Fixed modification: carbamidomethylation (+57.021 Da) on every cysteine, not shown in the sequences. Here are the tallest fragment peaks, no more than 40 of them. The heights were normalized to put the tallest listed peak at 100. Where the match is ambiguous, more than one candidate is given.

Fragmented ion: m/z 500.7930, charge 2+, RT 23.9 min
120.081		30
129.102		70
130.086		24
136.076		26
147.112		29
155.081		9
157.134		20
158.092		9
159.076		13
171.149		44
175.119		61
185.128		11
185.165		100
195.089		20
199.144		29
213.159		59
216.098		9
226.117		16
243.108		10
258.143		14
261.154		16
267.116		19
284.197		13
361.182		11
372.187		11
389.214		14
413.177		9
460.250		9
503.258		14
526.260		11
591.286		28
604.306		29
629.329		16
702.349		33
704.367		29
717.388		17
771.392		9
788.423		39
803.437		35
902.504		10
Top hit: VLALTNNQK
Posterior probability: 99%
PTMs: none
Elemental formula: C43H77N13O14
Bonds covered: 6 of 8
Protein match: NADPH:quinone reductase (qor, B4EYI5)
Position in protein: 201-209
Species: Proteus mirabilis
Residues whose order the peaks leave open: V1-L2, N7-Q8
Peaks accounted for: 185.165 is a2; 129.102 is y1-H2O; 213.159 is b2; 788.423 is y7; 147.112 is y1; 604.306 is y5; 130.086 is y1-NH3; 717.388 is y6; 503.258 is y4; 389.214 is y3; 258.143 is y2-NH3; 284.197 is b3; 372.187 is y3-NH3; 771.392 is y7-NH3
Probably co-isolated: VVVLSNTNR (2+, m/z 501.29): 175.119 is y1; 199.144 is b2; 591.286 is y5; 704.367 is y6; 803.437 is y7; 902.504 is y8

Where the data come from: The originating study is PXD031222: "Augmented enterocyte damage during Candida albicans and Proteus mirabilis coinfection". Organisms in this study: Candida albicans and Proteus mirabilis HI4320. Sample details: strain: HI4320; medium: KBM cell culture medium; treatment: none (unconditioned medium); time: 5 h. Protein cleavage by trypsin. MS/MS acquired on Q Exactive HF.